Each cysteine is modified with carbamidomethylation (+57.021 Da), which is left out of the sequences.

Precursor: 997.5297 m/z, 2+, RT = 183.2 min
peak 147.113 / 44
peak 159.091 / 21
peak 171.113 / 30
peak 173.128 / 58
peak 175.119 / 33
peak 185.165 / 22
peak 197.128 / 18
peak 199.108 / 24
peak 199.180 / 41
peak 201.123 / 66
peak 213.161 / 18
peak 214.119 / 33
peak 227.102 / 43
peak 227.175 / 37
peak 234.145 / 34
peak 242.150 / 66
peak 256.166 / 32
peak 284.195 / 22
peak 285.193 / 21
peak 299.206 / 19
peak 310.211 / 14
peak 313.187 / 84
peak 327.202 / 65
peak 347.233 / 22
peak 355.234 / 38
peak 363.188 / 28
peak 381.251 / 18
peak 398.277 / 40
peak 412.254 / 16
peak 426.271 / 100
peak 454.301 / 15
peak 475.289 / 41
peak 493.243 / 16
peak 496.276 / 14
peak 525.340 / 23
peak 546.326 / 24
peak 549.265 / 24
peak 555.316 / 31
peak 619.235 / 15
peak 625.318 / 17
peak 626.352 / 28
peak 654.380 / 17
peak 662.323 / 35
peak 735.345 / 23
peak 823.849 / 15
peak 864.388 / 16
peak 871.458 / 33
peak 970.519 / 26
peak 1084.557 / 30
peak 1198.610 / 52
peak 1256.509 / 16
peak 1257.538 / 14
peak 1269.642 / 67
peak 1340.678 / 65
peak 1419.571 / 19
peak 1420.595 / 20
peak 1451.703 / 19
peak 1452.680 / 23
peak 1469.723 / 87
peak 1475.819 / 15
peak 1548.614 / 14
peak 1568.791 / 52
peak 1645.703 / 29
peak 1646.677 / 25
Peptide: VAAALVEAANNVD[Dehydrated]DLAGALSK
Reliability: tentative
Not ruled out: VAAALVEAANNVDD[Dehydrated]LAGALSK [tentative]
Neutral mass: 1993.045 Da
Fragment annotation (first sequence):
peak 147.113 / 44 (y1+)
peak 159.091 / 21 (unassigned)
peak 171.113 / 30 (b2+)
peak 173.128 / 58 (internal LS-CO)
peak 175.119 / 33 (unassigned)
peak 185.165 / 22 (internal LV-CO)
peak 197.128 / 18 (unassigned)
peak 199.108 / 24 (unassigned)
peak 199.180 / 41 (unassigned)
peak 201.123 / 66 (internal LS)
peak 213.161 / 18 (internal LV)
peak 214.119 / 33 (internal NV)
peak 227.102 / 43 (unassigned)
peak 227.175 / 37 (unassigned)
peak 234.145 / 34 (y2+)
peak 242.150 / 66 (b3+)
peak 256.166 / 32 (internal AAL)
peak 284.195 / 22 (internal ALV)
peak 285.193 / 21 (a4+)
peak 299.206 / 19 (unassigned)
peak 310.211 / 14 (unassigned)
peak 313.187 / 84 (b4+)
peak 327.202 / 65 (internal AAAL)
peak 347.233 / 22 (y3+)
peak 355.234 / 38 (internal AALV)
peak 363.188 / 28 (unassigned)
peak 381.251 / 18 (unassigned)
peak 398.277 / 40 (a5+)
peak 412.254 / 16 (unassigned)
peak 426.271 / 100 (b5+)
peak 454.301 / 15 (unassigned)
peak 475.289 / 41 (y5+)
peak 493.243 / 16 (unassigned)
peak 496.276 / 14 (unassigned)
peak 525.340 / 23 (b6+)
peak 546.326 / 24 (y6+)
peak 549.265 / 24 (unassigned)
peak 555.316 / 31 (unassigned)
peak 619.235 / 15 (unassigned)
peak 625.318 / 17 (unassigned)
peak 626.352 / 28 (unassigned)
peak 654.380 / 17 (b7+)
peak 662.323 / 35 (y14-NH3++)
peak 735.345 / 23 (unassigned)
peak 823.849 / 15 (unassigned)
peak 864.388 / 16 (unassigned)
peak 871.458 / 33 (y9+)
peak 970.519 / 26 (y10+)
peak 1084.557 / 30 (y11+)
peak 1198.610 / 52 (y12+)
peak 1256.509 / 16 (unassigned)
peak 1257.538 / 14 (unassigned)
peak 1269.642 / 67 (y13+)
peak 1340.678 / 65 (y14+)
peak 1419.571 / 19 (unassigned)
peak 1420.595 / 20 (unassigned)
peak 1451.703 / 19 (y15-H2O+)
peak 1452.680 / 23 (unassigned)
peak 1469.723 / 87 (y15+)
peak 1475.819 / 15 (unassigned)
peak 1548.614 / 14 (unassigned)
peak 1568.791 / 52 (y16+)
peak 1645.703 / 29 (unassigned)
peak 1646.677 / 25 (unassigned)

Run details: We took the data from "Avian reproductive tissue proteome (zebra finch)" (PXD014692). The biological material was derived from Taeniopygia guttata. Gonads dounced in RIPA buffer, 150 µg protein run on NuPAGE gel, 4 molecular-weight fractions per sample, in-gel trypsin digestion, StageTip desalting; EASY-nLC 1200 C18 215-min gradient, Q Exactive HF Top20 DDA, MaxQuant LFQ. Recorded for this sample: run type: fraction series; extract: RIPA buffer protein extract, SDS-PAGE in-gel tryptic digest. Proteins were digested with trypsin. The experiment used HCD for fragmentation.